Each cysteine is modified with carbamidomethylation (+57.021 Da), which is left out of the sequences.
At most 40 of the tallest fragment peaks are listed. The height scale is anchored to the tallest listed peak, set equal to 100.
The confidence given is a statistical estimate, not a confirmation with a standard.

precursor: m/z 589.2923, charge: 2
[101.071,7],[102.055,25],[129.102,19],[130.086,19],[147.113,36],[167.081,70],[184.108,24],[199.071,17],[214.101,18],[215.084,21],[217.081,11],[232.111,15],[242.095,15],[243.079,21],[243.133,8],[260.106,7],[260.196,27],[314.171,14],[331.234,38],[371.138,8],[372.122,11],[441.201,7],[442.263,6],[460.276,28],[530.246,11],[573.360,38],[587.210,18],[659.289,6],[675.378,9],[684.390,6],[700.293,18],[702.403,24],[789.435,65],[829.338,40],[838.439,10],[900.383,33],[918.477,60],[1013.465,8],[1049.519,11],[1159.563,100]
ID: QMESELEALK
Conf.: confident
Molecular formula: C49H84N12O19S
Monoisotopic mass: 1176.5696 Da
Precursor mass error: +0.3 ppm
Intensity explained: 70%
Neutral mass: 1176.570 Da
Order not shown by the fragments: none
Assignments: a1 at 101.071, E immonium at 102.055, y1-18 at 129.102, y1-17 at 130.086, y1 at 147.113, internal ES-18 at 199.071, internal ES at 217.081, a2 at 232.111, b2-18 at 242.095, b2-17 at 243.079, internal EL at 243.133, b2 at 260.106, y2 at 260.196, internal LEA at 314.171, y3 at 331.234, b3-18 at 371.138, b3-17 at 372.122, y4-18 at 442.263, y4 at 460.276, y5 at 573.360, b5-18 at 587.210, y6-18 at 684.390, b6-18 at 700.293, y6 at 702.403, y7 at 789.435, b7-18 at 829.338, b8-18 at 900.383, y8 at 918.477, b9-18 at 1013.465, y9 at 1049.519

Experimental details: The sample: material: cells. The peptides result from digestion with trypsin. The measurements were made on Orbitrap Fusion Lumos.